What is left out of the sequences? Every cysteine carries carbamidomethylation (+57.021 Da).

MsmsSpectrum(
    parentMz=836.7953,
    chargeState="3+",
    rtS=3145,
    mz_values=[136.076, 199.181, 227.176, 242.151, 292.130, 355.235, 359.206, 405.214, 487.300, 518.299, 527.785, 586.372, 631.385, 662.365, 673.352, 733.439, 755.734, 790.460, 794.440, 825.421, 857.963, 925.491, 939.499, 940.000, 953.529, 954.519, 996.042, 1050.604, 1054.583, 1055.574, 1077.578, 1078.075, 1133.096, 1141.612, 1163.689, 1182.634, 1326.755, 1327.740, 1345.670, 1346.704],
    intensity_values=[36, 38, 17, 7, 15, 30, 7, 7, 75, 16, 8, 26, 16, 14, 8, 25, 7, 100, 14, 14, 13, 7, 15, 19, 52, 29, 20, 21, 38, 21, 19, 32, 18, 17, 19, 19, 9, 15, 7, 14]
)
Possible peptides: {"LLQYLYKQIYQTYGFVPSRK": "99%"}
PTMs: none
Molecular formula: C121H182N28O30
Source protein: Heat shock 70 kDa protein 13 (HSPA13, P48723)
Taxon: Homo sapiens
Precursor neutral mass: 2507.364 Da
Peaks accounted for:
mz,ion
487.300,y4
586.372,y5
733.439,y6
790.460,y7
953.529,y8
1054.583,y9
527.785,y9++
1182.634,y10
673.352,y11++
857.963,y14++
939.499,y15++
996.042,y16++
1077.578,y17++
1141.612,y18++
227.176,b2
355.235,b3
518.299,b4
631.385,b5
794.440,b6
1050.604,b8
1163.689,b9
1326.755,b10
1133.096,y18-NH3++
199.181,a2
242.151,int(LQ)
292.130,int(QY)
405.214,int(LQY)
136.076,immonium Y
940.000,y15++ iso1
1078.075,y17++ iso1

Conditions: The sample originates from Homo sapiens. The enzyme used for digestion was trypsin. Fragmentation was done with HCD.